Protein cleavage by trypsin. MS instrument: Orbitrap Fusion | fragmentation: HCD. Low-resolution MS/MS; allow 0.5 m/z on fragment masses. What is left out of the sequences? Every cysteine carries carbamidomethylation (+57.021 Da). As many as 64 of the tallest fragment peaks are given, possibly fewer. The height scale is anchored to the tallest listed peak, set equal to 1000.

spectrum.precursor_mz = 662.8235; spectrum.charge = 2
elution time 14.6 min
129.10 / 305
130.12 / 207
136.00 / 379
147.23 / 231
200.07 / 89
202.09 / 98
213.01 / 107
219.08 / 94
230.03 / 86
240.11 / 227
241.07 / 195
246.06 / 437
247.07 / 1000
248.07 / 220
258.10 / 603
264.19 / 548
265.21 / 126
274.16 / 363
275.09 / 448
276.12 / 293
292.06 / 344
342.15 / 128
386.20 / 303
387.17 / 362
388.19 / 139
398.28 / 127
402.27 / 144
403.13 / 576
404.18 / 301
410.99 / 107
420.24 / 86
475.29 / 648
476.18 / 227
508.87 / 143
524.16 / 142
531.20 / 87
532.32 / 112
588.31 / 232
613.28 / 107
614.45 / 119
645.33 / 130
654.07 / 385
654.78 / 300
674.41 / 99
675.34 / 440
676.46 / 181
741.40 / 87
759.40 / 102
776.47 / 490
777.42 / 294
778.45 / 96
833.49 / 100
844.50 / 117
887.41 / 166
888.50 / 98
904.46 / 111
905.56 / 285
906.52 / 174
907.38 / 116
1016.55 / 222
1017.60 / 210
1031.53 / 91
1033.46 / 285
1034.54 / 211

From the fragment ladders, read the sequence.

At charge 2+, a precursor m/z of 662.8235 gives a neutral mass of 1323.632 Da.

y ladder from the C-terminus, baseline water + proton = 19.018:
y1 147.23: +128.21 = K/Q
y2 276.12: +128.89 = E
y4 475.29: +199.17 = maybe A + K/Q; order not shown
y5 588.31: +113.02 = L/I
y6 675.34: +87.03 = S
y7 776.47: +101.13 = T
y8 905.56: +129.09 = E
y9 1033.46: +127.90 = K/Q
From the end of the y ladder to the whole peptide (MH+): 291.18 = maybe C(+57.02) + M, or K/Q + Y; order not shown

Reading the b ions from the N-terminus, with a proton (1.007) as the start:
b2 292.06: +291.05 = maybe C(+57.02) + M, or K/Q + Y; order not shown
b3 420.24: +128.18 = K/Q

That gives [291.05 Da](K/Q)ETSL[199.17 Da]E(K/Q); these steps do not settle the rest. L is written for L/I.

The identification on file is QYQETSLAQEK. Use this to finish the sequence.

291.05 Da is QY, whose residues add up to 291.122.
199.17 Da is AQ, whose residues add up to 199.096.
Whole peptide: calculated 1323.631 Da, measured 1323.632.

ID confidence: confident
Peak assignments: y1-H2O = 129.10, immonium Y = 136.00, y1 = 147.23, y2-H2O = 258.10, a2 = 264.19, b2-H2O = 274.16, b2-NH3 = 275.09, y2 = 276.12, b2 = 292.06, y3-H2O = 386.20, y3-NH3 = 387.17, b3-NH3 = 403.13, b3 = 420.24, y4 = 475.29, y4 13C = 476.18, b4-H2O = 531.20, y5 = 588.31, precursor-H2O^2+ = 654.07, precursor-NH3^2+ = 654.78, y6 = 675.34, y6 13C = 676.46, y7-NH3 = 759.40, y7 = 776.47, y7 13C = 777.42, y8-H2O = 887.41, y8-H2O 13C = 888.50, b8-NH3 = 904.46, y8 = 905.56, y8 13C = 906.52, b9-H2O = 1031.53, y9 = 1033.46, y9 13C = 1034.54